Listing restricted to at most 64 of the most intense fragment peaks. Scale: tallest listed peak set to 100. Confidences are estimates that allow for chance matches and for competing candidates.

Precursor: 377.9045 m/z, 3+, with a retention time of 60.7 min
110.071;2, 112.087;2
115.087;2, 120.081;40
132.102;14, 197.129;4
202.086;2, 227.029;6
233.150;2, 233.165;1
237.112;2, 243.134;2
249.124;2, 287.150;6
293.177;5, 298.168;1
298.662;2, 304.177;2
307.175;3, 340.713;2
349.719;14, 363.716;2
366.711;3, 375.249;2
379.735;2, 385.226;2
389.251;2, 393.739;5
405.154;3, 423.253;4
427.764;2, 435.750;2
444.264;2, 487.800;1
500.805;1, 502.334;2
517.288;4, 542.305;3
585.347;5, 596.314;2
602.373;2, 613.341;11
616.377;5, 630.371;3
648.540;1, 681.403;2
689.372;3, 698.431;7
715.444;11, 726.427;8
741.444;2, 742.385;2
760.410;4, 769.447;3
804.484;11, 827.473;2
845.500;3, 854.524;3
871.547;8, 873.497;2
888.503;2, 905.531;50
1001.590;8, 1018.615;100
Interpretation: IFRVNLRTL (0.99)
Monoisotopic mass: 1130.6924 Da | Precursor error: -0.7 ppm | Explained intensity: 57% | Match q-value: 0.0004 | Source protein: HLA class I histocompatibility antigen, alpha chain E (HLA-E, P13747) | Protein positions: 94-102 | Protein's organism: Homo sapiens | Measured neutral mass: 1130.692 Da | Order taken from the database: none
Identified fragments: immonium R-17 112.087, immonium F 120.081, y1 132.102, y2 233.150, a2 233.165, internal-FR 304.177, b5-17^2 307.175, b6-17^2 363.716, y3 389.251, y7-17^2 427.764, b8^2 500.805, y4 502.334, internal-FRVN 517.288, a5 602.373, b5-17 613.341, y5 616.377, b5 630.371, y6 715.444, b6-17 726.427, y7-17 854.524, y7 871.547, y8-17 1001.590, y8 1018.615

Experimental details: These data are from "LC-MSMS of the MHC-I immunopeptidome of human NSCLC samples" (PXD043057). Sample from Homo sapiens. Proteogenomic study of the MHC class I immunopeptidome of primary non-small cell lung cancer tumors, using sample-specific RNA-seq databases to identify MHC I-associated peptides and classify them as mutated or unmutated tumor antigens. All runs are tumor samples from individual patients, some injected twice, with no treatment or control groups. Frozen tumor tissue homogenized in CHAPS lysis buffer; MHC I complexes immunoprecipitated with W6/32 antibody beads, acid-eluted, peptides desalted on C18 stage tips; label-free nanoLC-MS/MS (C18, positive mode) on Q Exactive HF or Orbitrap Exploris 480. The sample: material: lung tumor tissue; clinical group: non-small cell lung carcinoma; extract: MHC class I immunoprecipitation (W6/32), eluted peptides. The peptides were measured without protease digestion.